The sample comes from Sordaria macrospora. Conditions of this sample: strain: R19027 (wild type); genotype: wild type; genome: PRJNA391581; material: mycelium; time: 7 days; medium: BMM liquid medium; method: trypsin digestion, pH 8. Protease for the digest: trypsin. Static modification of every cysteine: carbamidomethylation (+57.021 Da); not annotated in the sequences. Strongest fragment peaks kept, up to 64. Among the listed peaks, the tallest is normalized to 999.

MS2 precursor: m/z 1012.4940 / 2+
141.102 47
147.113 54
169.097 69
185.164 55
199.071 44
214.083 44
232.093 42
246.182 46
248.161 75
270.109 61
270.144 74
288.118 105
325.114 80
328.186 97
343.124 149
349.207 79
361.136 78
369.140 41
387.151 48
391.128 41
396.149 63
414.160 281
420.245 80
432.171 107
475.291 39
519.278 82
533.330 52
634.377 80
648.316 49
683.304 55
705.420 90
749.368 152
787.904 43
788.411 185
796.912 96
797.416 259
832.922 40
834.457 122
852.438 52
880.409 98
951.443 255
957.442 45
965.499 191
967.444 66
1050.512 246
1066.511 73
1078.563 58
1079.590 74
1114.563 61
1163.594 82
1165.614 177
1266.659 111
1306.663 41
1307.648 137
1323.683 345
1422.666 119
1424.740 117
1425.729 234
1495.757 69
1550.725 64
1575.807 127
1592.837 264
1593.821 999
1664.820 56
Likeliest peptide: SGSEAPATGTSLMEATLATTK
Probability: 0.99
Mods: none; Chemical formula: C83H142N22O34S; Precursor mass error: -2.2 ppm; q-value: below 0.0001; From protein: Uncharacterized protein (SMACR_02574, A0A8S8ZYA1); Stretches of unproven order: S1-S3, S11-L12
Marked peaks:
141.102  internal AP-CO
147.113  y1
169.097  internal AP
214.083  b3-H2O
232.093  b3
248.161  y2
270.109  internal SEA-H2O
270.144  internal PAT
288.118  internal SEA
343.124  b4-H2O
349.207  y3
361.136  b4
414.160  b5-H2O
420.245  y4
432.171  b5
533.330  y5
634.377  y6
683.304  b8-H2O
705.420  y7
787.904  y16-H2O(2+)
788.411  y16-NH3(2+)
796.912  y16(2+)
834.457  y8
965.499  y9
1165.614  y11
1266.659  y12
1306.663  y13-NH3
1323.683  y13
1424.740  y14
1495.757  y15
1575.807  y16-NH3
1592.837  y16
Likely also present: VLDM(+15.99)QDGSIVAMTETGDVK/2 at m/z 1012.97, with y2 246.182, b3 328.186, y5 519.278, y6 648.316, y7 749.368, y8 880.409, y9 951.443, y10 1050.512, y11 1163.594, y13 1307.648